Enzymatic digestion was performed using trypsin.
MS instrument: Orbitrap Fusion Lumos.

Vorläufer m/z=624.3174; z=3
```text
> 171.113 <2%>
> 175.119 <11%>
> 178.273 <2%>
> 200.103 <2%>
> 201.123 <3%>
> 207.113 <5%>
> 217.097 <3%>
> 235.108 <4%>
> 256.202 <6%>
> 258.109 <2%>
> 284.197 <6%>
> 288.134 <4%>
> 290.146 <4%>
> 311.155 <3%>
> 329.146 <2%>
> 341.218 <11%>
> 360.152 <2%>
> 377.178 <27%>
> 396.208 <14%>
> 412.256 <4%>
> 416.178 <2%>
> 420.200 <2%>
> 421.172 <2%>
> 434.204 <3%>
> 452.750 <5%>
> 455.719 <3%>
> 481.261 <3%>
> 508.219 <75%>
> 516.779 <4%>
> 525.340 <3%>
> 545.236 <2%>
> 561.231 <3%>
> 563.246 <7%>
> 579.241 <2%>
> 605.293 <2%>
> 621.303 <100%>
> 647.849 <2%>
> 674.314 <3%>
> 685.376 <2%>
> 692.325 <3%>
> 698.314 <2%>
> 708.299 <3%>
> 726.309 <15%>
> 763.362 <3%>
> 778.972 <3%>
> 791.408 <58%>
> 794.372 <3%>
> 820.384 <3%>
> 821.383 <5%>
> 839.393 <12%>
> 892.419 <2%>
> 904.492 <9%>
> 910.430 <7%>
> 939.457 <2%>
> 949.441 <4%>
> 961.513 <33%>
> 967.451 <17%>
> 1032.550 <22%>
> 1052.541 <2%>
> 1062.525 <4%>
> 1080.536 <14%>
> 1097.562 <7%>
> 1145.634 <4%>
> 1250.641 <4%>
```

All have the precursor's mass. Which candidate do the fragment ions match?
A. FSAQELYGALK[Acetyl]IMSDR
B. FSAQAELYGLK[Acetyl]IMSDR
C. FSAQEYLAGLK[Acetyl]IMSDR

C
Ion types: b and y; matched: 19 for A, 18 for B and 24 for C.

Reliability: 90%
Assignments: 175.12 is y1 | 290.15 is y2 | 377.18 is y3 | 508.22 is y4 | 621.30 is y5 | 311.16 is y5++ | 791.41 is y6 | 396.21 is y6++ | 904.49 is y7 | 452.75 is y7++ | 961.51 is y8 | 481.26 is y8++ | 1032.55 is y9 | 516.78 is y9++ | 1145.63 is y10 | 235.11 is b2 | 434.20 is b4 | 563.25 is b5 | 726.31 is b6 | 839.39 is b7 | 910.43 is b8 | 967.45 is b9 | 1080.54 is b10 | 1250.64 is b11 | 360.15 is y3-NH3 | 217.10 is b2-H2O | 288.13 is b3-H2O | 545.24 is b5-H2O | 708.30 is b6-H2O | 821.38 is b7-H2O | 892.42 is b8-H2O | 949.44 is b9-H2O | 1062.53 is b10-H2O | 207.11 is a2 | 698.31 is a6 | 939.46 is a9 | 1052.54 is a10 | 171.11 is internal-GL | 200.10 is internal-AQ | 256.20 is internal-LK[Acetyl]-CO | 258.11 is internal-QE | 284.20 is internal-LK[Acetyl] | 329.15 is internal-AQE | 341.22 is internal-GLK[Acetyl] | 412.26 is internal-AGLK[Acetyl] | 416.18 is internal-SAQE | 421.17 is internal-QEY